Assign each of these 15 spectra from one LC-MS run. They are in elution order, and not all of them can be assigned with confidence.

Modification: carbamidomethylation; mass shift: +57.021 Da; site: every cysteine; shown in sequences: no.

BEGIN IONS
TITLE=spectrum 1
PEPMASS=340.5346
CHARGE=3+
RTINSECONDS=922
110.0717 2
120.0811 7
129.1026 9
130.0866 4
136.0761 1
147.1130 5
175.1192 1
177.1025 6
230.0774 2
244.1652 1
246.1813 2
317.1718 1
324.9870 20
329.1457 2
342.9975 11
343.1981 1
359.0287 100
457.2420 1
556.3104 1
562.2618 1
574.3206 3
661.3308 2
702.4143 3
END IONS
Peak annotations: {"y1-H2O": 129.1026, "Imm-F": 120.0811, "y1": 147.1130, "y1-NH3": 130.0866, "y5": 574.3206, "y6": 702.4143, "y2": 246.1813, "y6-NH3++": 343.1981, "y5-H2O": 556.3104}
Match: LGFKDNVVK (90%)

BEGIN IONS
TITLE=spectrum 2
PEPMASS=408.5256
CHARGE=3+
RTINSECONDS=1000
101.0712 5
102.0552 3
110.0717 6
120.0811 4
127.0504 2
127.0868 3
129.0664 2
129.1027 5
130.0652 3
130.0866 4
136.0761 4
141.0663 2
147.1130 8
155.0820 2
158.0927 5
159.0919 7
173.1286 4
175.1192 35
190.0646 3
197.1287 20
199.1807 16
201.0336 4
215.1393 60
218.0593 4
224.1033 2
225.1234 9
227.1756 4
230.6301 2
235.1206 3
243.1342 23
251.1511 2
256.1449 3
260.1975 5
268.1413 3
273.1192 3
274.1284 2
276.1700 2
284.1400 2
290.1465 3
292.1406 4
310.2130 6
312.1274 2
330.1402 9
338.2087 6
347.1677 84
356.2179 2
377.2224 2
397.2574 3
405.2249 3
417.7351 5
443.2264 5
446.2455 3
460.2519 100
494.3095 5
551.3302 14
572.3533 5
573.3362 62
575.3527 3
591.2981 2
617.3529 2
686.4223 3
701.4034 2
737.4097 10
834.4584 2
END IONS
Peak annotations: {"y5": 551.3302, "y6": 737.4097, "y1": 147.1130, "Imm-W": 159.0919, "Imm-H": 110.0717, "y2": 260.1975, "y7++": 417.7351, "y4": 494.3095, "y1-H2O": 129.1027, "y1-NH3": 130.0866, "b2": 218.0593, "y3": 397.2574, "a2": 190.0646, "y8++": 446.2455, "y7": 834.4584, "y5++": 276.1700}
Match: GCDGPWGPHIK (90%)

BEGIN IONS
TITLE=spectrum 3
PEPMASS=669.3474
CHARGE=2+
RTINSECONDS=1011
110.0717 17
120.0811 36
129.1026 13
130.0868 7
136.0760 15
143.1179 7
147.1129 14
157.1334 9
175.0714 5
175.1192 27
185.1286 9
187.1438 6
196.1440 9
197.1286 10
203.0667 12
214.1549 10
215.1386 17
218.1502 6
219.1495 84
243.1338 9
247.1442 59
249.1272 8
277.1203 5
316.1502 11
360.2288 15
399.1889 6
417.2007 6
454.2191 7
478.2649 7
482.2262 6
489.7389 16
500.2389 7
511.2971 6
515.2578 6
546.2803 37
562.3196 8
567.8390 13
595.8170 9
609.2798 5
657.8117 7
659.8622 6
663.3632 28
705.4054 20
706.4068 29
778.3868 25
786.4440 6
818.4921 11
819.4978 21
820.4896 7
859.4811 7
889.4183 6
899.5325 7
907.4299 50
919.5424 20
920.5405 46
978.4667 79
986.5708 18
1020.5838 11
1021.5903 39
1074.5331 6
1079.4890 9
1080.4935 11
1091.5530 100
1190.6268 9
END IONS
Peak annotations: {"y9": 1091.5530, "a2": 219.1495, "y8": 978.4667, "b2": 247.1442, "y7": 907.4299, "y9++": 546.2803, "Imm-F": 120.0811, "y5": 663.3632, "y1": 175.1192, "y6": 778.3868, "y8++": 489.7389, "b3": 360.2288, "LA-CO internal": 157.1334, "y10++": 595.8170, "y10": 1190.6268, "LA internal": 185.1286, "y7++": 454.2191, "y9-NH3": 1074.5331, "y7-H2O": 889.4183}
Match: FVLAEDCSIKR (99%)
Looks chimeric with: SDLTTIARPYAK (2+, m/z 668.37): y1 147.1129, b2 203.0667, y2 218.1502, b3 316.1502, b4 417.2007, y4 478.2649, y6 705.4054, y7 818.4921, y8 919.5424, y9 1020.5838

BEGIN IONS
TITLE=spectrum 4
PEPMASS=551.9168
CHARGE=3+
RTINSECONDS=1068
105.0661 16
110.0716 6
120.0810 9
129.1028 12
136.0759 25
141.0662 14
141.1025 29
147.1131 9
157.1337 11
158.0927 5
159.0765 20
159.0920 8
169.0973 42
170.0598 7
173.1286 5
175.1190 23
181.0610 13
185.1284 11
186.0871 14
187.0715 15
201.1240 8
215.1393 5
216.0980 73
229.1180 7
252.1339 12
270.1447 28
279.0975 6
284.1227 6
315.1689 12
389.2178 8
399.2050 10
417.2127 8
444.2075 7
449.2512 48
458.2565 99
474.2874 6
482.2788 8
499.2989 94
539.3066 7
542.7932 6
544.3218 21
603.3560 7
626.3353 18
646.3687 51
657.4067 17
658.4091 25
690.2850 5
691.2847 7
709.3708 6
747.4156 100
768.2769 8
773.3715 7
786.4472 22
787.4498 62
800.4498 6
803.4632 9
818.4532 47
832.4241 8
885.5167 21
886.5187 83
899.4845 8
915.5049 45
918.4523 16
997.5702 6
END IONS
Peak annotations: {"Imm-Y": 136.0759, "y1": 175.1190, "y6": 626.3353, "y4": 482.2788, "y5": 539.3066, "y7": 773.3715, "b2": 279.0975, "y7-CH4SO": 709.3708, "Imm-H": 110.0716, "y1-NH3": 158.0927}
Match: YDIM(+15.99)NDLM(+15.99)SGGIHR (90%)
Looks chimeric with: SQVEIANLAR (2+, m/z 550.81): b2 216.0980, b3 315.1689, b4 444.2075, y5 544.3218, y6 657.4067, y7 786.4472, y8 885.5167

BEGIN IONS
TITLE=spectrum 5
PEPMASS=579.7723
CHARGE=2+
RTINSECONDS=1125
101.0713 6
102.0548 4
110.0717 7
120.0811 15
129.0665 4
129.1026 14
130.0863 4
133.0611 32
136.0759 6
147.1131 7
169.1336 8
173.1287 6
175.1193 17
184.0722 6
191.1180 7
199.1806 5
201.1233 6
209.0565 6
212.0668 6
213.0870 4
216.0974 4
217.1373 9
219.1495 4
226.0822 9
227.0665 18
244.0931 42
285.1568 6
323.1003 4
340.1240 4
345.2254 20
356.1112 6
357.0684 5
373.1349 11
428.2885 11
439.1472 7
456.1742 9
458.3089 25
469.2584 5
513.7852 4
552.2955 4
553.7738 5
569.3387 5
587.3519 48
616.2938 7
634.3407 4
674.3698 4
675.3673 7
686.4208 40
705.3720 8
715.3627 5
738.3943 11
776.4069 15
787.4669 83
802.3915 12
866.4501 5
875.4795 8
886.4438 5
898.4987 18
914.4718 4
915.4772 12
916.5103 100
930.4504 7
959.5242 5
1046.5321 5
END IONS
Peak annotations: {"y1": 175.1193, "Imm-F": 120.0811, "y6": 802.3915, "y6-CH4SO": 738.3943, "y7": 930.4504, "y4": 616.2938, "Imm-Q": 101.0713, "b2-NH3": 212.0668, "y3": 469.2584, "y7-CH4SO": 866.4501, "y5": 715.3627, "y4-CH4SO": 552.2955, "b3-NH3": 340.1240}
Match: NNQSVM(+15.99)FFR (90%)
Looks chimeric with: DQETVEIGLR (2+, m/z 580.30): b2 244.0931, y3 345.2254, b3 373.1349, y4 458.3089, y5 587.3519, y6 686.4208, y7 787.4669, y8 916.5103

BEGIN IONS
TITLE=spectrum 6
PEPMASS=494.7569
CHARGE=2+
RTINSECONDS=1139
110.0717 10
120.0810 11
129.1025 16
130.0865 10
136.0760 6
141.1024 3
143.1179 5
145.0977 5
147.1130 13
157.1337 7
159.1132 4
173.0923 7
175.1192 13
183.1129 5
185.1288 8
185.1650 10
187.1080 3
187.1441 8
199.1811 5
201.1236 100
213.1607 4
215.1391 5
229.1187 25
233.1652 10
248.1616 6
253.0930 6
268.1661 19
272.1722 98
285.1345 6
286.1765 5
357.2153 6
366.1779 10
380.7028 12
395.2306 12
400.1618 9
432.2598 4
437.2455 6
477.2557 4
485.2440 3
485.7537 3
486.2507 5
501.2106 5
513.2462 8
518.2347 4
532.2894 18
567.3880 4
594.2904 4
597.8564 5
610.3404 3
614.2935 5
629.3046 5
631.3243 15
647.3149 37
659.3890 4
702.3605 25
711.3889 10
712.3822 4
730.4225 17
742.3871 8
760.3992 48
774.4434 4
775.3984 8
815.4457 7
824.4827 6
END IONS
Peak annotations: {"a2": 201.1236, "y6": 760.3992, "y5": 647.3149, "b2": 229.1187, "y4": 532.2894, "y1-H2O": 129.1025, "y1": 147.1130, "y3": 395.2306, "y6++": 380.7028, "Imm-F": 120.0810, "Imm-H": 110.0717, "y1-NH3": 130.0865, "IDH internal": 366.1779, "DHF internal": 400.1618, "y6-H2O": 742.3871, "IDHF internal": 513.2462, "DH internal": 253.0930, "HF internal": 285.1345, "y2": 248.1616, "y7++": 437.2455, "y5-H2O": 629.3046, "DHFT internal": 501.2106, "prec-NH3++": 486.2507, "b5": 594.2904, "prec-H2O++": 485.7537}
Match: DLIDHFTK (99%)
Looks chimeric with: ATIALMDPR (2+, m/z 494.27): b2 173.0923, y1 175.1192, y2 272.1722, b3 286.1765, b4 357.2153, y5 631.3243, y6 702.3605, y7 815.4457

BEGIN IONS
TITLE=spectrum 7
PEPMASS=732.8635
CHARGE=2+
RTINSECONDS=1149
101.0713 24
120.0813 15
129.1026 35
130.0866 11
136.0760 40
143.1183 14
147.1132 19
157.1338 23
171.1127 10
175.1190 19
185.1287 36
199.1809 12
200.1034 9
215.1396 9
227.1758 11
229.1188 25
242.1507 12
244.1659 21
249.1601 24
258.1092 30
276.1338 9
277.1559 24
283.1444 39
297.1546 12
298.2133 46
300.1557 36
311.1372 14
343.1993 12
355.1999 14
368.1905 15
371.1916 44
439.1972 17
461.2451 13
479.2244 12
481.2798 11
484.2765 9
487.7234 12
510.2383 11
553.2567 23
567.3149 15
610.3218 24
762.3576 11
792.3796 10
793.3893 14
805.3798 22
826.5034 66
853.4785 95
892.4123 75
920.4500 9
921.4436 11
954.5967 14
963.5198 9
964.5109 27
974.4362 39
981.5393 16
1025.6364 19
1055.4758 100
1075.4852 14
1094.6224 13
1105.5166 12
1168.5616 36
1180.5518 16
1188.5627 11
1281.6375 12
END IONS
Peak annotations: {"Imm-Y": 136.0760, "y8": 974.4362, "b2": 277.1559, "a2": 249.1601, "Imm-Q": 101.0713, "y1": 175.1190, "y7++": 439.1972, "y9": 1075.4852, "y8++": 487.7234, "y6": 762.3576, "y10": 1188.5627}
Match: LYITPDCEGQIR (90%)
Looks chimeric with: YFQAKPVIEQIK (2+, m/z 732.42): y1 147.1132, b2 311.1372, b4 510.2383, y7 826.5034, y8 954.5967, y9 1025.6364

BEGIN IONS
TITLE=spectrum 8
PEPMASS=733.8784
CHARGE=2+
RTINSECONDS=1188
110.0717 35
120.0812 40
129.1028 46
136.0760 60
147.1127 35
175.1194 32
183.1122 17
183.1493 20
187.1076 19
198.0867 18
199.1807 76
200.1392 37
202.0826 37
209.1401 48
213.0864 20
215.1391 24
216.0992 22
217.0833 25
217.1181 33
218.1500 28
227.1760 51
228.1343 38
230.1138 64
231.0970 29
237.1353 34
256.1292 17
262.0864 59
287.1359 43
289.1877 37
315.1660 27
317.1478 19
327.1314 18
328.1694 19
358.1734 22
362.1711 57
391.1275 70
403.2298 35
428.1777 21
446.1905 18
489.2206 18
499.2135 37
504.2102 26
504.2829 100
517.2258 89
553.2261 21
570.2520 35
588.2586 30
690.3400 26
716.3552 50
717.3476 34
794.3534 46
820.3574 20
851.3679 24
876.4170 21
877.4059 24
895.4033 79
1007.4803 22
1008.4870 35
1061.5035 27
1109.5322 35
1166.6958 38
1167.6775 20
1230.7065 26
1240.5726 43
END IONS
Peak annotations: {"y9": 895.4033, "a2": 199.1807, "b2": 227.1760, "y8": 794.3534, "y1-H2O": 129.1028, "y12": 1240.5726, "y10": 1008.4870, "y1": 147.1127, "y11": 1109.5322, "y2-NH3": 217.1181, "TGG internal": 216.0992, "TGG-H2O internal": 198.0867}
Match: LIMTLTGGETDTSK (90%)

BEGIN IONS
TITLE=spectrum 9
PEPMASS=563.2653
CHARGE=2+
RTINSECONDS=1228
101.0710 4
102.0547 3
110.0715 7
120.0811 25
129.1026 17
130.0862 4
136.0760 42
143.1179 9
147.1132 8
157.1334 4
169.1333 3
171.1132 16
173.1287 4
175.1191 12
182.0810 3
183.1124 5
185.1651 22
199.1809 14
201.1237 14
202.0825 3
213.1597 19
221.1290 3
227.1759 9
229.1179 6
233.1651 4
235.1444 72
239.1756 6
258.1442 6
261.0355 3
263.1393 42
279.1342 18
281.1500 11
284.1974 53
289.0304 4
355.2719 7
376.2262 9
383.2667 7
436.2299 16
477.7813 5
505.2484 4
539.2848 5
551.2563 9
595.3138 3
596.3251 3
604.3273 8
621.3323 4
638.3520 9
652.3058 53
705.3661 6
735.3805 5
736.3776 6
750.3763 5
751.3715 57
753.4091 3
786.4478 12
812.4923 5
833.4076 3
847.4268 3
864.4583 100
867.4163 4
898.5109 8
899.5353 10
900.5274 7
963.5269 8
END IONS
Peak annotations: {"Imm-F": 120.0811, "a2": 201.1237, "y1": 175.1191, "b2": 229.1179, "y6": 750.3763, "y5": 621.3323, "Imm-E": 102.0547}
Match: LDM(+15.99)EELFGR (90%)
Looks chimeric with: YVIVTDFNR (2+, m/z 563.80): b2 263.1393, b3 376.2262, y3 436.2299, y4 551.2563, y5 652.3058, y6 751.3715, y7 864.4583, y8 963.5269

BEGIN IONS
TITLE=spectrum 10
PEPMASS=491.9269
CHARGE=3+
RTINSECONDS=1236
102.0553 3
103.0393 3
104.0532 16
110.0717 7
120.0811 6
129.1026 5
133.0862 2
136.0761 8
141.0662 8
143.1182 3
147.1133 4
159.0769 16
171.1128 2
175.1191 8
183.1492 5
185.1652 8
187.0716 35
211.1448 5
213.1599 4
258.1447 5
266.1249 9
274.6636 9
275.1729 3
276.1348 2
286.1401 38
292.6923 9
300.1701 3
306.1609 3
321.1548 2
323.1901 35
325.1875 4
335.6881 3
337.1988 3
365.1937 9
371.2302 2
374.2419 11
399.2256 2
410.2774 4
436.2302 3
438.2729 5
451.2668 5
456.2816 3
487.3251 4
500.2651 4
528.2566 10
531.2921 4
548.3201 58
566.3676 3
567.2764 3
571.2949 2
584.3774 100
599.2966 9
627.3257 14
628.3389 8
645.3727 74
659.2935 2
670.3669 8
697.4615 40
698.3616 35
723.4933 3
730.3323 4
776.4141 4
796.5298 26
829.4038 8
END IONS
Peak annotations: {"y5": 645.3727, "y4": 548.3201, "y5++": 323.1901, "b7": 698.3616, "Imm-M": 104.0532, "b6": 627.3257, "b5": 528.2566, "b4": 365.1937, "y4++": 274.6636, "b3": 266.1249, "Imm-Y": 136.0761, "y1": 175.1191, "b8": 829.4038, "a7": 670.3669, "Imm-H": 110.0717, "y3": 451.2668, "PL-CO internal": 183.1492, "PL internal": 211.1448, "y6": 776.4141, "y4-NH3": 531.2921, "a5": 500.2651, "VA-CO internal": 143.1182, "a4": 337.1988, "y2-NH3": 321.1548, "VA internal": 171.1128}
Match: AGHVYVAMPPLYR (99%)
Looks chimeric with: GEVLPIGGLK (2+, m/z 491.80): y1 147.1133, b2 187.0716, b3 286.1401, y4 374.2419, b4 399.2256, y5 487.3251, y6 584.3774, y7 697.4615, y8 796.5298

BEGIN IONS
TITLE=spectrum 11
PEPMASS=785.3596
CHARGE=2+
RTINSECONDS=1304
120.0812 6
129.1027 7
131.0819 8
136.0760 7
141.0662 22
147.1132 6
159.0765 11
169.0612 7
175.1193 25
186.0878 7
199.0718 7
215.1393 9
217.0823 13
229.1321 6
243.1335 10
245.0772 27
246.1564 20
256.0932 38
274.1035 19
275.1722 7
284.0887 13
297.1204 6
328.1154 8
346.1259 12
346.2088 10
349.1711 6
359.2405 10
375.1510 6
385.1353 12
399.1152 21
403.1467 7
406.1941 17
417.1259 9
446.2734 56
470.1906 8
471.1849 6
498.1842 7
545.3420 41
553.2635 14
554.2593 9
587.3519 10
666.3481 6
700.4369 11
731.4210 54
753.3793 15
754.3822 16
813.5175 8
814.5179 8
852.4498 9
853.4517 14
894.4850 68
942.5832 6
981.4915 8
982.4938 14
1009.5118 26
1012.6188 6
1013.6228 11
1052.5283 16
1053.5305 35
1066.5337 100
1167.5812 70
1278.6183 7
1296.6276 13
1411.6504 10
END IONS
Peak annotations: {"y9": 1066.5337, "y10": 1167.5812, "y7": 894.4850, "y4": 446.2734, "y6": 731.4210, "y5": 545.3420, "b3-H2O": 256.0932, "DE internal": 245.0772, "y8": 1009.5118, "y1": 175.1193, "b2-H2O": 141.0662, "y2": 246.1564, "b3": 274.1035, "TD internal": 217.0823, "y11": 1296.6276, "b4-H2O": 385.1353, "TDE internal": 346.1259, "b2": 159.0765, "y12": 1411.6504, "y3": 359.2405, "TDE-H2O internal": 328.1154, "a2": 131.0819, "b4": 403.1467, "Imm-Y": 136.0760, "y11-H2O": 1278.6183, "TD-H2O internal": 199.0718, "a4": 375.1510, "y2-NH3": 229.1321}
Match: GTDETGDYWVSIAR (99%)

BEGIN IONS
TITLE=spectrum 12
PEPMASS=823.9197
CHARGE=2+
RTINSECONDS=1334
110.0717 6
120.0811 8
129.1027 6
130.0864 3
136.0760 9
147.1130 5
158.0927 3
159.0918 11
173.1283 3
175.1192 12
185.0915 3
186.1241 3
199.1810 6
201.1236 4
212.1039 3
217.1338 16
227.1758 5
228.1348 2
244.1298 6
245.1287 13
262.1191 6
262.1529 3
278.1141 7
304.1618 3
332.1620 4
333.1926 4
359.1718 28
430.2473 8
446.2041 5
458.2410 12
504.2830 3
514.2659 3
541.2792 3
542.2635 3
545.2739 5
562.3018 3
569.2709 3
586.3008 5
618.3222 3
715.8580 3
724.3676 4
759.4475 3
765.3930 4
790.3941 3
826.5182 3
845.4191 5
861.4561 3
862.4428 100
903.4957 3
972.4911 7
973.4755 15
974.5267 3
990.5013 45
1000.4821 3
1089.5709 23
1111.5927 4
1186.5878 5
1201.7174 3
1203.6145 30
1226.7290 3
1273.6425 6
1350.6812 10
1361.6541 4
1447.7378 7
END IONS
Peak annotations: {"y1": 175.1192, "y1-NH3": 158.0927, "y2": 304.1618}
Match: MTNLCAAIGVAQLER (55%) / something unlisted (45%)

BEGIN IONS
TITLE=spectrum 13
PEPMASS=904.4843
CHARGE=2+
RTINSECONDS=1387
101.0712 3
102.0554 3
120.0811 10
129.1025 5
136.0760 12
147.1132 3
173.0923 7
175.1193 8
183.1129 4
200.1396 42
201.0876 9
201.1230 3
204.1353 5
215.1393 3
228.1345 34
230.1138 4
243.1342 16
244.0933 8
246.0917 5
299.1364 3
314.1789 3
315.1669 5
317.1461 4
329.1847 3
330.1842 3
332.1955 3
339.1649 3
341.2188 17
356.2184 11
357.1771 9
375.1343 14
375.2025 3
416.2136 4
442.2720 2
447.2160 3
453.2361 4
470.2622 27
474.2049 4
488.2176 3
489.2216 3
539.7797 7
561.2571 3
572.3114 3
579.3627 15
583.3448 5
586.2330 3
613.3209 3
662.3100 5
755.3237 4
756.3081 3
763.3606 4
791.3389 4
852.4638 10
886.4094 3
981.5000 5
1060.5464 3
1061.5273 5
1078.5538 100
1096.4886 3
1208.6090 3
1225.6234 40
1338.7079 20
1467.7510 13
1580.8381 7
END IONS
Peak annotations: {"y9": 1078.5538, "a2": 200.1396, "y10": 1225.6234, "b2": 228.1345, "b4": 470.2622, "y11": 1338.7079, "b3": 341.2188, "LE internal": 243.1342, "y4": 579.3627, "y12": 1467.7510, "Imm-Y": 136.0760, "ILE internal": 356.2184, "Imm-F": 120.0811, "y7": 852.4638, "y1": 175.1193, "y13": 1580.8381, "y9++": 539.7797, "b5": 583.3448, "y9-NH3": 1061.5273, "y8": 981.5000, "b4-NH3": 453.2361, "LE-CO internal": 215.1393, "Imm-E": 102.0554, "y10++": 613.3209, "y9-H2O": 1060.5464}
Match: NILELFPESADYLKR (99%)

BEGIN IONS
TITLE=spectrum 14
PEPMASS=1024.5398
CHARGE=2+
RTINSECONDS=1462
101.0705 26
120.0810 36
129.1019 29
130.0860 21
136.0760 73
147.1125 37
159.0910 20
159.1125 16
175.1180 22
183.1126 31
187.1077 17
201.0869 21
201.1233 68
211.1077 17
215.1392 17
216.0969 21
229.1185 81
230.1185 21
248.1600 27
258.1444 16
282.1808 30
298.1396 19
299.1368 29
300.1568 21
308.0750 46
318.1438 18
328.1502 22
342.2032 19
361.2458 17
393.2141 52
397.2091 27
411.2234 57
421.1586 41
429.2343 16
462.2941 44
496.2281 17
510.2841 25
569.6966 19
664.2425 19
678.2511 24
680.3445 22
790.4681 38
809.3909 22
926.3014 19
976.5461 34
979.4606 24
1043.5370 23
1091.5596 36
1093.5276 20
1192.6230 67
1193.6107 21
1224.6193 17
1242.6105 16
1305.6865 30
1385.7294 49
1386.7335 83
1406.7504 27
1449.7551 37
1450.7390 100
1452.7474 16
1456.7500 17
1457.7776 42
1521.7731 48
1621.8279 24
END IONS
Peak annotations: {"b2": 229.1185, "a2": 201.1233, "b4-H2O": 411.2234, "y13-CH4SO": 1385.7294, "AAM(+15.99)M internal": 421.1586, "y13": 1449.7551, "y1": 147.1125, "y1-H2O": 129.1019, "VAPE internal": 397.2091, "b5-H2O": 510.2841, "y6": 680.3445, "PET internal": 328.1502, "y7": 809.3909, "y1-NH3": 130.0860, "APE internal": 298.1396, "b3": 342.2032, "y4": 496.2281, "b2-H2O": 211.1077, "SVA internal": 258.1444, "b4": 429.2343}
Match: EVLSVAPETSIIELAAM(+15.99)MK (50%) / EVLSVAPETSIIELAAMM(+15.99)K (35%)
These differ only in where the modification sits.

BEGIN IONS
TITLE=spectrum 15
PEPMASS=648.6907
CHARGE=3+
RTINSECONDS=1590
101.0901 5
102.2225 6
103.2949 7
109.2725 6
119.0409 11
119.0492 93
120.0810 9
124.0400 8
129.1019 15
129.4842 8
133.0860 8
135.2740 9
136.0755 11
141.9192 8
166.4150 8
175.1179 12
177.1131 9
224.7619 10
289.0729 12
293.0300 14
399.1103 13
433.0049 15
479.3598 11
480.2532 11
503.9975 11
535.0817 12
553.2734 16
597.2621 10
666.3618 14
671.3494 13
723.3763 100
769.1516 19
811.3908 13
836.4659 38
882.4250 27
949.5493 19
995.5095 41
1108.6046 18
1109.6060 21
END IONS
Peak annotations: {"y6": 723.3763, "b10": 995.5095, "y7": 836.4659, "b9": 882.4250, "b11 13C": 1109.6060, "y8": 949.5493, "b11": 1108.6046, "y4": 553.2734, "y5": 666.3618, "b8": 811.3908, "y1": 175.1179, "Imm-Y": 136.0755}
Match: LTATTHADAILLGLQYSR (90%)

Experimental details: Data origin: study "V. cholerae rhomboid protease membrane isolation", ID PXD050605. The biological source of the sample is Vibrio cholerae O1 biovar El Tor str. N16961. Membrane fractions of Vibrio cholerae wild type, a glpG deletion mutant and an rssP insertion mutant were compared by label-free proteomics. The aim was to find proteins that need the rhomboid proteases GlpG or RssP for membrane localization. Conditions of this sample: strain: N16961; material: membrane fraction; fraction: gel band 10. Proteolytic enzyme: trypsin. MS/MS acquired on Orbitrap Fusion Lumos.